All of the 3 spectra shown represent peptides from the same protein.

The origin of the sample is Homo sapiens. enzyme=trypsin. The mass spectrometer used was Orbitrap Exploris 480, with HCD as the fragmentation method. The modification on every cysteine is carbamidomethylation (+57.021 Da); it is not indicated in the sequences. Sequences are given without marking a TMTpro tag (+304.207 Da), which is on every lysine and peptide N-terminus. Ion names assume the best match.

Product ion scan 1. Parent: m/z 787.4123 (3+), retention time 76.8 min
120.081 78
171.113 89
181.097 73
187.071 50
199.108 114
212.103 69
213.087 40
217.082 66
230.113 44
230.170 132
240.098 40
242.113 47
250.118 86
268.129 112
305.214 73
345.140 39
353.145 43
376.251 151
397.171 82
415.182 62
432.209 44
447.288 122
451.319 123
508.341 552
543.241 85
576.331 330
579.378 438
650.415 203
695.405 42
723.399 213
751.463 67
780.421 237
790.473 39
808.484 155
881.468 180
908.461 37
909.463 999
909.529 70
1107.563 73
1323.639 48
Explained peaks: immonium F = 120.081; int. PT-CO = 171.113; int. PT-H2O = 181.097; int. GE = 187.071; int. PT = 199.108; int. QT-H2O = 212.103; int. SE = 217.082; int. QT = 230.113; cleaved tag = 305.214; int. SEQ = 345.140; b1 = 376.251; int. EPTS = 415.182; b2 = 447.288; y1 = 451.319; y2 = 508.341; int. PTSEQ = 543.241; b3 = 576.331; y3 = 579.378; y4 = 650.415; a4 = 695.405; b4 = 723.399; y5 = 751.463; b5 = 780.421; y6-H2O = 790.473; y6 = 808.484; a6 = 881.468; b6 = 909.463; y7 = 909.529; b8 = 1107.563; b10 = 1323.639
Assignment: AAEFGEPTSEQTGTAAGK
Confidence: 0.99

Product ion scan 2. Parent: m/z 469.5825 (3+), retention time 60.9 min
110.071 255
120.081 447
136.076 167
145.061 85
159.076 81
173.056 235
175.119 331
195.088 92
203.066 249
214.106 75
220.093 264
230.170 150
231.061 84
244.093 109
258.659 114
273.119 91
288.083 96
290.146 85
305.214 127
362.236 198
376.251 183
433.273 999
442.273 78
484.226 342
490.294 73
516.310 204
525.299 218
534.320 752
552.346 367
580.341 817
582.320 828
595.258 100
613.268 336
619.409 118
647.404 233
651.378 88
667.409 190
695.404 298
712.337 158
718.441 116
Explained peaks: immonium H = 110.071; immonium Y = 136.076; y1 = 175.119; y3++ = 214.106; y2-NH3 = 273.119; y2 = 290.146; cleaved tag = 305.214; b1 = 362.236; y4 = 484.226; b2 = 525.299; b3 = 582.320; y5-H2O = 595.258; y5 = 613.268; a4 = 667.409; b4 = 695.404; y6 = 712.337
Assignment: GYGLVEGHDR
Confidence: 0.99

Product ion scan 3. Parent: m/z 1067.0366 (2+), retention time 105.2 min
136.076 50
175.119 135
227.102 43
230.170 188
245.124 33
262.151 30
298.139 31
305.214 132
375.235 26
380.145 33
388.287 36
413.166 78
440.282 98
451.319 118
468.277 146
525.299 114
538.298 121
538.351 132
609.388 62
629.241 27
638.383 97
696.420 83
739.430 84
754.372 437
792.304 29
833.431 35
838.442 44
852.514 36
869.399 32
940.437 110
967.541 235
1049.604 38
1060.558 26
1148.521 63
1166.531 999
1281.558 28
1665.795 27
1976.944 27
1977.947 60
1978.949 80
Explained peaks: immonium Y = 136.076; y1 = 175.119; int. PE = 227.102; y2-NH3 = 245.124; y2 = 262.151; int. PEA = 298.139; cleaved tag = 305.214; y3 = 375.235; int. SEY = 380.145; int. DPEA = 413.166; a1 = 440.282; b1 = 468.277; b2 = 525.299; y4 = 538.298; int. PEADSE = 629.241; b3 = 638.383; b4 = 739.430; y6 = 754.372; b5 = 852.514; y7 = 869.399; y8 = 940.437; b6 = 967.541; y10-H2O = 1148.521; y10 = 1166.531; y11 = 1281.558; y15 = 1665.795
Assignment: YGLTLDPEADSEYLSR
Confidence: 0.99

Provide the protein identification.
Supervillin (SVIL, O95425).